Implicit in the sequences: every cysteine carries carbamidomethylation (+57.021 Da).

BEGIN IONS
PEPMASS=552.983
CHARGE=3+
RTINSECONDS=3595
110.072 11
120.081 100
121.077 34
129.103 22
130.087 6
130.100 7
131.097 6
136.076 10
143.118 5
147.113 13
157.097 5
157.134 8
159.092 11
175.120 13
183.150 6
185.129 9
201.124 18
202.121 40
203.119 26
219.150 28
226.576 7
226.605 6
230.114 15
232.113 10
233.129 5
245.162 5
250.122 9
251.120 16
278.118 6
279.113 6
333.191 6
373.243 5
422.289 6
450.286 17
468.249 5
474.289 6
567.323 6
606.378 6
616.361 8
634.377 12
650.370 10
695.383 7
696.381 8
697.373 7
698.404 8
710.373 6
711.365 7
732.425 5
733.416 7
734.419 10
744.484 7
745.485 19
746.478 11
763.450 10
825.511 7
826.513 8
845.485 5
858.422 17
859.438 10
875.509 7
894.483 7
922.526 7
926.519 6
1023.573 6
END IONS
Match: RPPVPSPYLGFLWK
Reliability: 99%
Alternative assignments: nothing close
Modifications: none
Chemical formula: C83H121N19O17
Calculated mass: 1655.9188 Da
Matched intensity: 35%
Precursor neutral mass: 1655.927 Da
Order not shown by the fragments: R1-V4, P5-S6, G10-L12
Annotation:
147.113,y1
333.191,y2
650.370,y5
763.450,y6
926.519,y7
1023.573,y8
450.286,b4
634.377,b6
894.483,b8
129.103,y1-H2O
130.087,y1-NH3
616.361,b6-H2O
422.289,a4
606.378,a6
120.081,imm F
136.076,imm Y
159.092,imm W

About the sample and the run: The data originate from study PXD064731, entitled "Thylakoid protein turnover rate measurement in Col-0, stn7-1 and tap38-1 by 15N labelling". Sample: Arabidopsis thaliana. Sample conditions: strain: Col-0; genotype: wild type; treatment: 15N metabolic labelling. Proteins were proteolysed with trypsin. MS/MS on Orbitrap Exploris 240, fragmentation by HCD.